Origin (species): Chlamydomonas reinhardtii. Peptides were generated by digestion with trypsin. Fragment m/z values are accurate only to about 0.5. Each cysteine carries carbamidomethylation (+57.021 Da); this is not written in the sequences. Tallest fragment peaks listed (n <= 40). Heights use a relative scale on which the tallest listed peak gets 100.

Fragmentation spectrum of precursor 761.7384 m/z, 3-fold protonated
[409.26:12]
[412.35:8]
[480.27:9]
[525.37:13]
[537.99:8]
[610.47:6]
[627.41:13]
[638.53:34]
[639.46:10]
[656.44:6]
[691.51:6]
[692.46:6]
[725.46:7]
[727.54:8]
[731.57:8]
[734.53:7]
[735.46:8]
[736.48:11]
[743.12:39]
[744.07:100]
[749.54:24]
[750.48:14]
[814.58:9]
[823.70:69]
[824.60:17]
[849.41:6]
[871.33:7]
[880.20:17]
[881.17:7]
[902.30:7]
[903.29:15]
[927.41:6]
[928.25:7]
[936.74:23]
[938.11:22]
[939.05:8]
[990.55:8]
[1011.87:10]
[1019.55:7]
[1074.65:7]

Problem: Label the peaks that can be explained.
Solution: 409.26 is y3, 480.27 is y4, 627.41 is y5, 903.29 is y7, 990.55 is y8, 731.57 is y12^2+, 823.70 is y14^2+, 880.20 is y15^2+, 936.74 is y16^2+, 412.35 is b5, 525.37 is b6, 638.53 is b7, 735.46 is b8, 938.11 is b18^2+, 1011.87 is b19^2+, 814.58 is y14-H2O^2+, 639.46 is b7 isotope

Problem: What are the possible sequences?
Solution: ALAGVLLPSITEQSFEFAFSR - confident, 99%

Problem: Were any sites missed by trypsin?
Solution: No site was missed.